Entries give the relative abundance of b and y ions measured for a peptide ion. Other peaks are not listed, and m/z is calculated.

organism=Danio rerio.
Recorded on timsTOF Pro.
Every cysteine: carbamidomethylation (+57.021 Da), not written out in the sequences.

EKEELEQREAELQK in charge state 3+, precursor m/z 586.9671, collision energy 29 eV
258.14=40 [b2]
275.17=30 [y2]
387.19=53 [b3]
388.26=41 [y3]
501.27=53 [y8^2+]
516.23=29 [b4]
565.79=25 [y9^2+]
588.34=40 [y5]
622.34=53 [y10^2+]
629.31=23 [b5]
686.32=46 [b11^2+]
686.86=52 [y11^2+]
742.86=66 [b12^2+]
751.38=100 [y12^2+]
806.89=43 [b13^2+]
1001.54=48 [y8]

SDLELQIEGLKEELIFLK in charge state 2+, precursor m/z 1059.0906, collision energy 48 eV
316.15=76 [b3]
407.27=56 [y3]
445.19=100 [b4]
520.35=13 [y4]
558.28=56 [b5]
686.34=82 [b6]
762.48=14 [y6]
799.42=90 [b7]
891.52=31 [y7]
928.46=14 [b8]
985.48=17 [b9]
1019.61=14 [y8]
1098.57=55 [b10]
1189.72=13 [y10]
1318.76=44 [y11]
1431.85=48 [y12]
1559.90=35 [y13]

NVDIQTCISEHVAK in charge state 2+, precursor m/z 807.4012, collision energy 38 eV
214.12=23 [b2]
218.15=81 [y2]
317.22=21 [y3]
329.15=79 [b3]
442.23=63 [b4]
454.28=44 [y4]
570.29=44 [b5]
583.32=83 [y5]
670.35=42 [y6]
783.44=100 [y7]
831.37=37 [b7]
943.47=62 [y8]
1044.51=19 [y9]
1172.57=23 [y10]
1285.66=17 [y11]
1400.68=48 [y12]

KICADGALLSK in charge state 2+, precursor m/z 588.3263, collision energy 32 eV
234.14=44 [y2]
242.19=18 [b2]
347.23=74 [y3]
402.22=23 [b3]
460.31=40 [y4]
473.25=21 [b4]
531.35=3 [y5]
588.28=25 [b5]
588.37=72 [y6]
645.30=25 [b6]
703.40=28 [y7]
716.34=92 [b7]
774.44=96 [y8]
829.42=100 [b8]
934.47=80 [y9]
942.51=39 [b9]
1029.54=13 [b10]
1047.55=15 [y10]

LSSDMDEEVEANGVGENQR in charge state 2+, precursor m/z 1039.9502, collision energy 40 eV
303.18=43 [y2]
403.18=40 [b4]
417.22=46 [y3]
534.22=94 [b5]
546.26=100 [y4]
603.28=94 [y5]
649.25=54 [b6]
702.35=37 [y6]
759.37=65 [y7]
778.29=13 [b7]
873.42=43 [y8]
907.33=29 [b8]
944.45=69 [y9]
1006.40=32 [b9]
1073.50=41 [y10]
1135.45=29 [b10]
1172.57=44 [y11]
1476.62=47 [b14]

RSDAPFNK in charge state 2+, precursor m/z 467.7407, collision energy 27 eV
244.14=35 [b2]
261.16=29 [y2]
359.17=86 [b3]
408.22=32 [y3]
430.20=100 [b4]
505.28=17 [y4]
527.26=39 [b5]
576.31=18 [y5]
674.33=33 [b6]
691.34=28 [y6]
788.37=24 [b7]

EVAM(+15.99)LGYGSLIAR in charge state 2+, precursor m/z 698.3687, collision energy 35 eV
229.12=100 [b2]
300.16=30 [b3]
447.19=94 [b4]
472.32=37 [y4]
559.36=72 [y5]
560.27=52 [b5]
616.38=48 [y6]
617.30=51 [b6]
779.44=43 [y7]
780.36=28 [b7]
836.46=98 [y8]
949.55=36 [y9]
1096.58=36 [y10]
1167.62=39 [y11]

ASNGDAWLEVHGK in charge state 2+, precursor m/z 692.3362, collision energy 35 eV
204.13=20 [y2]
273.12=5 [b3]
330.14=9 [b4]
341.19=45 [y3]
440.26=5 [y4]
445.17=19 [b5]
516.20=16 [b6]
569.30=60 [y5]
682.39=100 [y6]
702.28=14 [b7]
815.37=8 [b8]
868.47=57 [y7]
939.50=40 [y8]
944.41=21 [b9]
1043.48=2 [b10]
1054.53=16 [y9]
1111.55=10 [y10]
1180.54=6 [b11]
1225.60=11 [y11]